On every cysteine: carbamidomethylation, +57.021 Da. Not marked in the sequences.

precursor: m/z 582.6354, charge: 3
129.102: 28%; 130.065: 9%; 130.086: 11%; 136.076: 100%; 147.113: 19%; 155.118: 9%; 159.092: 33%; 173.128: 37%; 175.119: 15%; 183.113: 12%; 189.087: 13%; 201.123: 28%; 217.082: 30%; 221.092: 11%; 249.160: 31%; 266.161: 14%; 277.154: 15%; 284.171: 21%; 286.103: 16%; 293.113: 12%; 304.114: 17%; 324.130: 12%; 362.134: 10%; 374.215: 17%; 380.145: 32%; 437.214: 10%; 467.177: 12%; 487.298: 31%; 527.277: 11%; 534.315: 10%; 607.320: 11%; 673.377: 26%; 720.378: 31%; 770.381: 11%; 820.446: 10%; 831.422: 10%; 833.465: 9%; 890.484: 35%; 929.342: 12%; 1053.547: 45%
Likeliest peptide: LSSEYIYGIGEHIHK, high
Formula: C80H120N20O24
Calculated mass: 1744.8784 Da
Matched intensity: 76%
Bond coverage: 8 of 14
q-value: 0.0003
Measured neutral mass: 1744.884 Da
Order not fixed by the main ion series: L1-S2, S3-I6, G10-E11, H12-I13
Identified fragments:
136.076 → immonium Y
1053.547 → y9
173.128 → a2
890.484 → y8
380.145 → internal-SEY
249.160 → internal-YI-CO
720.378 → y6
217.082 → internal-SE
129.102 → y1-H2O
201.123 → b2
284.171 → y2
147.113 → y1
304.114 → internal-SSE
286.103 → internal-SSE-H2O
277.154 → internal-YI
266.161 → y2-H2O
189.087 → internal-SE-CO
293.113 → internal-EY
324.130 → internal-GEH
467.177 → internal-SSEY
183.113 → b2-H2O
130.086 → y1-NH3
221.092 → internal-YG
527.277 → y9^2
437.214 → internal-IGEH
362.134 → internal-SEY-H2O
534.315 → y4
833.465 → y7

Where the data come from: Enzyme: trypsin. Measured on Q Exactive (HCD).